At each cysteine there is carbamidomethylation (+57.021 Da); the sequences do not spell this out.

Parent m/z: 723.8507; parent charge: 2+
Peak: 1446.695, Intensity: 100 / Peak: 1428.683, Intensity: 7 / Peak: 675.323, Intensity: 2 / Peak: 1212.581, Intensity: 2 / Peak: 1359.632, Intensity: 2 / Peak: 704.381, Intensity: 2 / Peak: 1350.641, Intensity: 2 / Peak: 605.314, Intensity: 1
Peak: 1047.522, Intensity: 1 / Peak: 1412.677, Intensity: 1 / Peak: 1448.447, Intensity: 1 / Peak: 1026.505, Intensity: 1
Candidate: PHWDEKFHHK[hydroxyisobutyryl]
How sure: very weak, 20%
Could also be: PHWDEK[hydroxyisobutyryl]FHHK (very weak, 20%)
Neutral mass: 1445.687 Da
Peaks accounted for (best match):
675.323  y9²⁺
1026.505  y7
1212.581  y8
1446.695  precursor

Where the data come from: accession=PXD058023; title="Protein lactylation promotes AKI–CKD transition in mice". Material from Mus musculus was analysed. Enzymatic digestion was performed using trypsin. Measured on timsTOF Pro. Note that fragments of known charge are reported as if singly charged.